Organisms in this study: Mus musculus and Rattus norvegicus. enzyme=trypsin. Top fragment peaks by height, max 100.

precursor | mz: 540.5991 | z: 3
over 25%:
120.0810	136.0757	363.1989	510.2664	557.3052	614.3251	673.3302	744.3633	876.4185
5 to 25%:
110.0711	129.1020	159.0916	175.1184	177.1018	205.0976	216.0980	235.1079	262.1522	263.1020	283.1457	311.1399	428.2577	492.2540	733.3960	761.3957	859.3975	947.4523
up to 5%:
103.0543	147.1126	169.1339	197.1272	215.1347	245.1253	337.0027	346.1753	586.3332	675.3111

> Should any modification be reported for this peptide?
No.

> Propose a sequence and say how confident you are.
* RATVEGFDAYFTSR [secure, 99%]

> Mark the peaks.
{"120.0810": "F immonium", "136.0757": "Y immonium", "175.1184": "y1", "177.1018": "int(GF-CO)", "205.0976": "int(GF)", "235.1079": "int(AY)", "245.1253": "y2-NH3", "262.1522": "y2", "263.1020": "int(FD)", "283.1457": "int(YF-CO)", "311.1399": "int(YF)", "346.1753": "y3-NH3", "363.1989": "y3", "428.2577": "b4", "492.2540": "y4-H2O", "510.2664": "y4", "557.3052": "b5", "586.3332": "a6", "614.3251": "b6", "673.3302": "y5", "733.3960": "a7", "744.3633": "y6", "761.3957": "b7", "859.3975": "y7", "876.4185": "b8", "947.4523": "b9"}

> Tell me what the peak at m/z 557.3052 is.
The annotation at m/z 557.3052 is b5, which stands for the first 5 residues (RATVE), charge 1+.